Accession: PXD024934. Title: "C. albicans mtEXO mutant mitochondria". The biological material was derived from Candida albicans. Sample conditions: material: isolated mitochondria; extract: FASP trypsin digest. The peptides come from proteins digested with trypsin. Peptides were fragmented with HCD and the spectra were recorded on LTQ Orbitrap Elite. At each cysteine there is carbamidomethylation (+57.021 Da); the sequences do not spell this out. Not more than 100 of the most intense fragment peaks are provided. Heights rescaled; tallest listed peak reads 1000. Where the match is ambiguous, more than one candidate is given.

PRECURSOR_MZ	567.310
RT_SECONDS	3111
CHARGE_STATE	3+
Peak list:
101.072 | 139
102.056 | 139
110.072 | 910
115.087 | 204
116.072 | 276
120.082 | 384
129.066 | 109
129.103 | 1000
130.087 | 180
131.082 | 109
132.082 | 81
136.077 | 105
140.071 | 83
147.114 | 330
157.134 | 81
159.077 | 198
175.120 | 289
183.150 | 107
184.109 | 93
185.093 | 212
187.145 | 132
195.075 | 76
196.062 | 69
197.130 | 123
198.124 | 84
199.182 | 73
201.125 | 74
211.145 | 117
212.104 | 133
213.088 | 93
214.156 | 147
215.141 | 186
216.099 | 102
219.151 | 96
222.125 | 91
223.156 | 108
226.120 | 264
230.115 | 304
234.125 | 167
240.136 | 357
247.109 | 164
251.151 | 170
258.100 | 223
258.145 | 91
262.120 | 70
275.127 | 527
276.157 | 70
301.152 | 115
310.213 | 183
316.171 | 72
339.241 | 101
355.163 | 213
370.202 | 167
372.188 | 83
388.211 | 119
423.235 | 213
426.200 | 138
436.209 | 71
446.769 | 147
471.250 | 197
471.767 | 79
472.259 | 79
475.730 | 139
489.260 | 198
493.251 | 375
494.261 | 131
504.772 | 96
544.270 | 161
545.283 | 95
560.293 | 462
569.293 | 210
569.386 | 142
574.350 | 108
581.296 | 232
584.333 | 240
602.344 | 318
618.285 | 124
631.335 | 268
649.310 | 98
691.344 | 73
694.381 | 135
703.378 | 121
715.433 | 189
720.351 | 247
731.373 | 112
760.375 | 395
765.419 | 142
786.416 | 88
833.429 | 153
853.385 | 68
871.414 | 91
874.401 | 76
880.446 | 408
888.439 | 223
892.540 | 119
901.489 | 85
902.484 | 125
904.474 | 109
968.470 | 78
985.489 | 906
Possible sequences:
1. HHLTIIPQEAHTFR 99%
Modifications: none | Formula: C77H118N24O20 | Theoretical neutral mass: 1698.8954 Da | Share of listed intensity explained: 40% | Bond coverage: 11 of 13 | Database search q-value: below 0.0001 | Protein: Multiple drug resistance-associated protein-like transporter 1 (MLT1, Q5A762) | Location: 1420-1433 | Protein's organism: Candida albicans
Fragment annotation:
  101.072 imm(Q)
  102.056 imm(E)
  110.072 imm(H)
  120.082 imm(F)
  175.120 y1
  275.127 b2
  316.171 y5++
  355.163 internal-PQE
  370.202 b3-H2O
  388.211 b3
  423.235 y3
  426.200 internal-PQEA
  436.209 y7-NH3++
  471.250 b4-H2O
  489.260 b4
  493.251 y8++
  560.293 y4
  574.350 a5
  584.333 b5-H2O
  602.344 b5
  631.335 y5
  715.433 b6
  760.375 y6
  871.414 y7-NH3
  888.439 y7
  968.470 y8-NH3
  985.489 y8